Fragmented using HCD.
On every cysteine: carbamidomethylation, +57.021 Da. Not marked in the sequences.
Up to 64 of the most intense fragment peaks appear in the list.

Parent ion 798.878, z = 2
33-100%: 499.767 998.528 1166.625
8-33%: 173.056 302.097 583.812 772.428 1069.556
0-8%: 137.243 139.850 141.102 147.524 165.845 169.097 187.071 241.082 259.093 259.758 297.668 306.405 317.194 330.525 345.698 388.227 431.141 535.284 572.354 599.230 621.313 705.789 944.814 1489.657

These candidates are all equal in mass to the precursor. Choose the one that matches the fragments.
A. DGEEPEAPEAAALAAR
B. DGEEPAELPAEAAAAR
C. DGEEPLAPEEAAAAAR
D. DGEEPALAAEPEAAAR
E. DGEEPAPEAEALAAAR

DGEEPAPEAEALAAAR, candidate E. Matched b and y ion counts: 10 for A, 12 for B, 9 for C, 12 for D and 14 for E.

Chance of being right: 99%
Explained peaks: 317.194 y3, 388.227 y4, 572.354 y6, 772.428 y8, 998.528 y10, 499.767 y10++, 1069.556 y11, 535.284 y11++, 1166.625 y12, 583.812 y12++, 173.056 b2, 302.097 b3, 431.141 b4, 599.230 b6, 141.102 PA-CO internal, 169.097 PA internal, 187.071 GE internal, 241.082 EE-H2O internal, 259.093 EE internal